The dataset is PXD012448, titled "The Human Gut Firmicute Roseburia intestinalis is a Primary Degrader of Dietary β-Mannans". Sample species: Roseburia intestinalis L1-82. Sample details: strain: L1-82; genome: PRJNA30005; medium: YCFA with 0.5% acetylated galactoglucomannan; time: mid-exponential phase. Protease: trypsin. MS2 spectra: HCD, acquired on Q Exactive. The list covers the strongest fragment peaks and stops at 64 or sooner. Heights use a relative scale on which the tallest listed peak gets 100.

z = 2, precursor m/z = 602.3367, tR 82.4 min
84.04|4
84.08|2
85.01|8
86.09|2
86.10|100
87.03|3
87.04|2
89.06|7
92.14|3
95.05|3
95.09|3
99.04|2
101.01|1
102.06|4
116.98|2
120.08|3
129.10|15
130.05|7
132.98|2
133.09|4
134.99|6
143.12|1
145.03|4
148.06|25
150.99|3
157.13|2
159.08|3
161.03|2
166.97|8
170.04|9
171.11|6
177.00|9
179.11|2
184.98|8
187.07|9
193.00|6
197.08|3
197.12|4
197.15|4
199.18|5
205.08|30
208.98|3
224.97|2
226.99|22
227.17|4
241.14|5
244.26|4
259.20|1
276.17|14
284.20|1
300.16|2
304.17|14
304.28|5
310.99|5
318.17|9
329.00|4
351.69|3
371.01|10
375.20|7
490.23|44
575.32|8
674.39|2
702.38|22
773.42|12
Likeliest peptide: [Carbamidomethyl]-VFADIVAILGE
How sure: favoured, 75%
Precursor neutral mass: 1202.659 Da
Peak annotations: 84.04 imm E-H2O | 86.10 imm L/I | 102.06 imm E | 120.08 imm F | 129.10 a1+ | 130.05 y1-H2O+ | 143.12 int VA-CO | 148.06 y1+ | 171.11 int VA | 187.07 y2-H2O+ | 199.18 int IL-CO | 205.08 y2+ | 227.17 int IL | 276.17 a2+ | 284.20 int IVA | 300.16 y3-H2O+ | 304.17 b2+ | 318.17 y3+ | 375.20 b3+ | 490.23 b4+ | 674.39 a6+ | 702.38 b6+ | 773.42 b7+